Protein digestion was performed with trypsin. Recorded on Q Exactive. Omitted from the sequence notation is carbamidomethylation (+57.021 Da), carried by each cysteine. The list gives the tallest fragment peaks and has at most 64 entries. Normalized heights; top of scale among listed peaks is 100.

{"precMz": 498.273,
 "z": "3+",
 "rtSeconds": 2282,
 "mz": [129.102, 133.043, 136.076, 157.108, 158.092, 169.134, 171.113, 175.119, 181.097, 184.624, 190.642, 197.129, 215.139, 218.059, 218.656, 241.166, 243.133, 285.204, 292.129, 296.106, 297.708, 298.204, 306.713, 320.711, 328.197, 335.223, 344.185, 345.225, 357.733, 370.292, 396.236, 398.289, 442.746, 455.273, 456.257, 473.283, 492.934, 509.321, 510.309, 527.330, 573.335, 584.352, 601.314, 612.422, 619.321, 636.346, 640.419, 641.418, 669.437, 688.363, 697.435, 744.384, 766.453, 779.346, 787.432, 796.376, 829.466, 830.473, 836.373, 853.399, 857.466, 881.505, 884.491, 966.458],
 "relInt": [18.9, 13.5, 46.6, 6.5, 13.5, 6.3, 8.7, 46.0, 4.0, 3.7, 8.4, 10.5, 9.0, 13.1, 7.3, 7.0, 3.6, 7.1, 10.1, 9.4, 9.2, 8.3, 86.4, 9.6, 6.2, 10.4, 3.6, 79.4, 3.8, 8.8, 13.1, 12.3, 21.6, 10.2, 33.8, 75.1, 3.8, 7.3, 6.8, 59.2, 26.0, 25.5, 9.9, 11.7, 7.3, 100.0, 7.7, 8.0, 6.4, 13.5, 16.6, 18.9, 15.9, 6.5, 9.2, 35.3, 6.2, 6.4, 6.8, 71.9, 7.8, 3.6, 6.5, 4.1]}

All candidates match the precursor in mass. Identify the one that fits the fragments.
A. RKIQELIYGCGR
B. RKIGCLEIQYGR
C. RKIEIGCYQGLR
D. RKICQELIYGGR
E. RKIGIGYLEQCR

Candidate C.

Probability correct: 99%
Identified fragments: 133.043 is immonium C(cam), 136.076 is immonium Y, 157.108 is y1-H2O, 158.092 is y1-NH3, 171.113 is IG internal, 175.119 is y1, 190.642 is b3-H2O++, 215.139 is IE-CO internal, 218.059 is GC internal, 243.133 is IE internal, 285.204 is b2, 292.129 is YQ internal, 320.711 is b5++, 328.197 is y3-NH3, 345.225 is y3, 370.292 is a3, 398.289 is b3, 455.273 is y4-H2O, 456.257 is y4-NH3, 473.283 is y4, 509.321 is b4-H2O, 527.330 is b4, 612.422 is a5, 619.321 is y5-NH3, 636.346 is y5, 640.419 is b5, 669.437 is a6, 697.435 is b6, 779.346 is y6-NH3, 796.376 is y6, 829.466 is a7, 830.473 is a7 iso1, 836.373 is y7-NH3, 853.399 is y7, 857.466 is b7